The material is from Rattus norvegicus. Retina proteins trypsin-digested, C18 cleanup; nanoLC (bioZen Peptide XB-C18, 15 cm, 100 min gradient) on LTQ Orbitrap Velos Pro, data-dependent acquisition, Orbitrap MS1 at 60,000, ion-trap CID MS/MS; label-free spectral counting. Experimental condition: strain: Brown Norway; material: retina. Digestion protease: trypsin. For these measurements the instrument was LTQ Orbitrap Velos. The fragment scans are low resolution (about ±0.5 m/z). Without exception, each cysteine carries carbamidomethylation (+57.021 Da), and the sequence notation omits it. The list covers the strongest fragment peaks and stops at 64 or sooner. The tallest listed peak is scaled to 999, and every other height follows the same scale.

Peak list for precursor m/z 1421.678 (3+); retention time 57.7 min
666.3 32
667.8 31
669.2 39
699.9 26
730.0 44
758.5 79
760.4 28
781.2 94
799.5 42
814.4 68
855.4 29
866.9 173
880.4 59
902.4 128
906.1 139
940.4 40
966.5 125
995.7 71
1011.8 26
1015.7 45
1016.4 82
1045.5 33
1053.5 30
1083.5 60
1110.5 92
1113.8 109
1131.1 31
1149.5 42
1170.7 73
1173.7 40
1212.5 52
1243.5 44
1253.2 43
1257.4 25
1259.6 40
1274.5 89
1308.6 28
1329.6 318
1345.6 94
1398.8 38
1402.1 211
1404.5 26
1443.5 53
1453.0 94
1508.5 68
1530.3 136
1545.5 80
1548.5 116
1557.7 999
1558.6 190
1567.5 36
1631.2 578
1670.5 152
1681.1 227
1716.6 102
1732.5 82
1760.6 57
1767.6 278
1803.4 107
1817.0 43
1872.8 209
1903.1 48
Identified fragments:
1016.4  y8
1530.3  y12
1716.6  y14
1803.4  y15
902.4  y15++
1345.6  y23++
1402.1  y24++
1453.0  y25++
1557.7  y27++
1631.2  y28++
1681.1  y29++
1767.6  y31++
1149.5  b10
1274.5  b23++
1243.5  y21-H2O++
1548.5  y27-H2O++
1872.8  y33-H2O++
1545.5  a14
First choice: WGQEEVSSVFPLTLGEPFEVEVSADTEHFHIYAQEQK, 90%
Calculated mass: 4262.0120 Da
Share of listed intensity explained: 55%
Organism: Rattus norvegicus
Measured neutral mass: 4262.012 Da
Residues the ladder does not order: W1-V6, P11-L12, G15-V22, A24-D25, T26-F29, H30-K37